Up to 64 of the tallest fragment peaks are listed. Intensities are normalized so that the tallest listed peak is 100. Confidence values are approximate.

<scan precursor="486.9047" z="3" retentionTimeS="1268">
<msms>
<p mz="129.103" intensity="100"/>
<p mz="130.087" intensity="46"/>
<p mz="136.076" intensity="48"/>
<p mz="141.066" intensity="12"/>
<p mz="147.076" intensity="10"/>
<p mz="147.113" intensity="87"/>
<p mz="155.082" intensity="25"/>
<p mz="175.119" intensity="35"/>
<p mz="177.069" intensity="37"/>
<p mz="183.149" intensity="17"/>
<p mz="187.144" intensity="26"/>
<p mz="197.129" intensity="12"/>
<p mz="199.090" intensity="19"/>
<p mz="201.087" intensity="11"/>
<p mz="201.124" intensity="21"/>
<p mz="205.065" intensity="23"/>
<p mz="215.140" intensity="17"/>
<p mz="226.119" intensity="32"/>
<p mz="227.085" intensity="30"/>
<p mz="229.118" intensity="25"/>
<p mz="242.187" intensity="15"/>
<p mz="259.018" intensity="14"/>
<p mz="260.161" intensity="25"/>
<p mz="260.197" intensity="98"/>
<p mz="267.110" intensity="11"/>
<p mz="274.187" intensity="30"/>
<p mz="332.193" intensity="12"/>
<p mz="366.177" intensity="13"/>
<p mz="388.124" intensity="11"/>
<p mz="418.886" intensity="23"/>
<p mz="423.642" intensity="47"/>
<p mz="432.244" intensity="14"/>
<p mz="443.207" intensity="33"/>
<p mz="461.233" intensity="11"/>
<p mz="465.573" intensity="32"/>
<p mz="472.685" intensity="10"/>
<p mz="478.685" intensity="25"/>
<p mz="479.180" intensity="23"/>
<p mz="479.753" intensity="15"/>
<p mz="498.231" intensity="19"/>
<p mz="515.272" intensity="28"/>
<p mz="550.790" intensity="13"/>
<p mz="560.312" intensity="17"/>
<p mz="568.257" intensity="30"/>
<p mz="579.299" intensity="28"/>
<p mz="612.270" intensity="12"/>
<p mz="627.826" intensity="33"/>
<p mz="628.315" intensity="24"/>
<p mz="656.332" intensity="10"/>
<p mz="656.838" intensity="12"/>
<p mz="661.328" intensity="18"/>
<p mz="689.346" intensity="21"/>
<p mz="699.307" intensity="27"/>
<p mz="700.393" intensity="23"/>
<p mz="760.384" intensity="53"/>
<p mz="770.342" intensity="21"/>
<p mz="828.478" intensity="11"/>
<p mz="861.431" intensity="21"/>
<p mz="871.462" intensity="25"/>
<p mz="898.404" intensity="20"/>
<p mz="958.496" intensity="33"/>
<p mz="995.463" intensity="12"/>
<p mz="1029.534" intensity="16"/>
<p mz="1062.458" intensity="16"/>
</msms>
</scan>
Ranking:
1) M(ox)GPGAASGGERPN(deam)LK (95%)
Modified residues: oxidation on M1 and deamidation on N13; Calculated monoisotopic mass: 1457.6933 Da; Error: -0.7 ppm; Explained intensity: 46%; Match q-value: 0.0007
Interpreted peaks: 147.113 (y1), 260.197 (y2), 871.462 (y8), 958.496 (y9), 479.753 (y9++), 1029.534 (y10), 515.272 (y10++), 550.790 (y11++), 579.299 (y12++), 627.826 (y13++), 418.886 (y13+++), 656.332 (y14++), 205.065 (b2), 129.103 (y1-H2O), 130.087 (y1-NH3), 242.187 (y2-H2O), 141.066 (b2-CH4SO), 366.177 (b5-CH4SO), 177.069 (a2), 465.573 (parent-CH4SO+++), 226.119 (int PGA), 498.231 (int ERPN(deam)), 656.838 (y14++ iso1)

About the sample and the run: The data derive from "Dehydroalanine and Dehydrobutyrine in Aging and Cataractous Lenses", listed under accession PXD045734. Taxonomy: Homo sapiens. Sample details: material: lens fiber cells; extract: urea-insoluble fraction. Proteins were cut into peptides with trypsin. Instrument used: Q Exactive. Fragmentation used: HCD.